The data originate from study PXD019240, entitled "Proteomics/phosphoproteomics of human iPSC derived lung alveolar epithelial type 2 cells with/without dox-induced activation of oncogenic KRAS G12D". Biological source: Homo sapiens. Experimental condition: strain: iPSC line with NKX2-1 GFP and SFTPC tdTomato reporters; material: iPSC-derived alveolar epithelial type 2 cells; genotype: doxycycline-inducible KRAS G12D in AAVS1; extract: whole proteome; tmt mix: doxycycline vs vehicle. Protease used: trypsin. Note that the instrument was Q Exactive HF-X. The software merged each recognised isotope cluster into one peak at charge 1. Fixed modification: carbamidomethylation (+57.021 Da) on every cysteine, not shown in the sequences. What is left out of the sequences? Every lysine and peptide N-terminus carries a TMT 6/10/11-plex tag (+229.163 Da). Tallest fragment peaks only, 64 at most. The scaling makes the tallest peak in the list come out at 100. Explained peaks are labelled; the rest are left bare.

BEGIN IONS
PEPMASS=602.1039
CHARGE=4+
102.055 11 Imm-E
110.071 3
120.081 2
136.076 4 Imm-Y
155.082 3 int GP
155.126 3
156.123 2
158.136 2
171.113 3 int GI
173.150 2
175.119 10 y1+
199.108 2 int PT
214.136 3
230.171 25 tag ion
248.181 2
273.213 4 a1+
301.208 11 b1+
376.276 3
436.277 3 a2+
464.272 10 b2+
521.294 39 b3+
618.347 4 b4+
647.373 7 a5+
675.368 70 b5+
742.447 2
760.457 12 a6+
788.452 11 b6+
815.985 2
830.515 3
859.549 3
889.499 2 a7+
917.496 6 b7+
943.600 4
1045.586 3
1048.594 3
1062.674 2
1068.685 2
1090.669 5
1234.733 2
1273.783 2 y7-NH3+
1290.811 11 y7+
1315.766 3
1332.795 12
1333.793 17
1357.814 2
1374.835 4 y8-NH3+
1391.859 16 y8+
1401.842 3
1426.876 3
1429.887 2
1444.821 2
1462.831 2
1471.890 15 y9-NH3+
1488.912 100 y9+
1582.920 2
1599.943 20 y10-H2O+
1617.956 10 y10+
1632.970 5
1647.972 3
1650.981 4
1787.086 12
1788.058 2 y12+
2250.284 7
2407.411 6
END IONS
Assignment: AYGPGIEPTGNMVKKR (0.99)
Formula: C99[13C]12H184N25[15N]3O28S
Mass error: -0.2 ppm
Share of listed intensity explained: 75%
Bond coverage: 10 of 15
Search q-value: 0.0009
Taxon: Homo sapiens
Observed mass: 2404.386 Da
Residues whose order the peaks leave open: G10-K15